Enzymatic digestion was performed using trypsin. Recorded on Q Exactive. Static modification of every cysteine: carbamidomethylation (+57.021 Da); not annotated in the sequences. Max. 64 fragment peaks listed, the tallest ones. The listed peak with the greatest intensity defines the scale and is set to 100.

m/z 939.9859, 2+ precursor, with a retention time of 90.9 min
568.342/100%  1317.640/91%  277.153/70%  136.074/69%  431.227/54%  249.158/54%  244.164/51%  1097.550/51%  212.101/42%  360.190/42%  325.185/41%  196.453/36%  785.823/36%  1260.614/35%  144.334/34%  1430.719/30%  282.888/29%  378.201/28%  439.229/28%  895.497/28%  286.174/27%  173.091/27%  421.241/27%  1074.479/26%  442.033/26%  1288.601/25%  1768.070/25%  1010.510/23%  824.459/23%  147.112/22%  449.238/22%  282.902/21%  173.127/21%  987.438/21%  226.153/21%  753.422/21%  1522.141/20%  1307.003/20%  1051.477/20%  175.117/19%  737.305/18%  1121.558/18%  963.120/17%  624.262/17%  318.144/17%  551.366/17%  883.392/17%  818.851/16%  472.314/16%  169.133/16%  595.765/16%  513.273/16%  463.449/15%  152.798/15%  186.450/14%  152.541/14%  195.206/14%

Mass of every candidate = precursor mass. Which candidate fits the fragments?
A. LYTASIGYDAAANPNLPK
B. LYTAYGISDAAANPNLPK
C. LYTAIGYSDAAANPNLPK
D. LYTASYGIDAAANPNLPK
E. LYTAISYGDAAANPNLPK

Choose C, LYTAIGYSDAAANPNLPK. Count the b and y ions that match: 11 for A, 12 for B, 14 for C, 11 for D and 12 for E.

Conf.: 0.99
Ions assigned:
* 568.342 = y5
* 1317.640 = y13
* 277.153 = b2
* 136.074 = Y immonium
* 431.227 = b4-H2O
* 249.158 = a2
* 244.164 = y2
* 1097.550 = y11
* 212.101 = int NP
* 360.190 = b3-H2O
* 325.185 = int PNL
* 1260.614 = y12
* 1430.719 = y14
* 378.201 = b3
* 439.229 = int NPNL
* 895.497 = y9
* 286.174 = int TAI
* 173.091 = int TA
* 421.241 = a4
* 1010.510 = y10
* 824.459 = y8
* 147.112 = y1
* 449.238 = b4
* 226.153 = y2-H2O
* 753.422 = y7